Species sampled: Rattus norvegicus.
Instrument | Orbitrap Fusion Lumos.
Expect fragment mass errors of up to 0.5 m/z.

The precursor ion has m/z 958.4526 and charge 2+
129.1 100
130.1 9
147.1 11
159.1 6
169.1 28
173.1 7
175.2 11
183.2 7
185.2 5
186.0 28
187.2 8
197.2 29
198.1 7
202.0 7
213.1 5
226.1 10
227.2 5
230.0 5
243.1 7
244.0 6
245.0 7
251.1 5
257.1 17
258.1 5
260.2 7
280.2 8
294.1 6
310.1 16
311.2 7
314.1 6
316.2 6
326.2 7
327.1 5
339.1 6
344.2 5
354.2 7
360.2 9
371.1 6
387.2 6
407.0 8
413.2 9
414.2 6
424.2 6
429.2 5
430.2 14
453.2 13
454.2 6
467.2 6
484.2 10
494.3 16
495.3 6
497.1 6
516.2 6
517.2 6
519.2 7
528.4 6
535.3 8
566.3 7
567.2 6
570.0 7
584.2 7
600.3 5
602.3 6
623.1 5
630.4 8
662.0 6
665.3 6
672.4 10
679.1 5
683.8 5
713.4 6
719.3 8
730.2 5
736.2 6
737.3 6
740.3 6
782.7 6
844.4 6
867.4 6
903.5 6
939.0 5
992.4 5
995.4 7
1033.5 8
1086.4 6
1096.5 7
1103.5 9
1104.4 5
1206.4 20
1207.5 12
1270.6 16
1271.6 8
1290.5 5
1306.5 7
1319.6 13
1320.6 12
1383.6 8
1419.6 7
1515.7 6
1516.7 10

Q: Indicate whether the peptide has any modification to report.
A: Yes, the peptide is modified: phosphorylation on T9 and oxidation on M15.

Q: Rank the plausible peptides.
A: AGKPVICAT[Phospho]QMLESM[Oxidation]IK (prob. 99%)

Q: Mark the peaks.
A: 129.1 (b2 or y1-18), 257.1 (b3), 494.3 (y4), 453.2 (b5), 147.1 (y1), 719.3 (y6-17), 407.0 (y3), 354.2 (b4), 326.2 (a4), 260.2 (y2), 566.3 (b6), 995.4 (y8), 243.1 (y2-17), 736.2 (y6), 867.4 (y7), 740.3 (b8), 495.3 (y4 13C)

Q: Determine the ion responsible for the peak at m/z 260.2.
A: Peak at m/z 260.2, assigned y2: the last 2 residues (IK), charge 1+.